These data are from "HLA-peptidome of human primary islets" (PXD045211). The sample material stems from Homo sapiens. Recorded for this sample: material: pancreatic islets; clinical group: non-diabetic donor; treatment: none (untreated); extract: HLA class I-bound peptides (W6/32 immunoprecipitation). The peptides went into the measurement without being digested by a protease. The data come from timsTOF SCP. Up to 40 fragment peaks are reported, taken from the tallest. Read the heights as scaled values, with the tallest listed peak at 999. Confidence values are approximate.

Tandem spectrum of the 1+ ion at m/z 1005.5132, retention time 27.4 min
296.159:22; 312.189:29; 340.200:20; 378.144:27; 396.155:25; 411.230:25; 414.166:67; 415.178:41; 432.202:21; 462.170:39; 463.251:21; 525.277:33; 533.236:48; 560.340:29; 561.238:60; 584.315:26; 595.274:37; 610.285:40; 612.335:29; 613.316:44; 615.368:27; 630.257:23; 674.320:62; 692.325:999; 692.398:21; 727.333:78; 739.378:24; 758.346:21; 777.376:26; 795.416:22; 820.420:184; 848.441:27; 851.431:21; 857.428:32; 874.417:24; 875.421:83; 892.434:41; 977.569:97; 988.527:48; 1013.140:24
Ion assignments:
340.200,KPGG internal
411.230,b4
414.166,PGGSD internal
525.277,b6
561.238,PGGSDF internal
595.274,y6
674.320,y7-H2O
692.325,y7
727.333,b8
820.420,y8
874.417,b9
Assignment: GQKPGGSDFL - firm
PTMs: none
Precursor error: +13.1 ppm
Explained intensity: 62%
Backbone bonds with an ion: 6 of 9
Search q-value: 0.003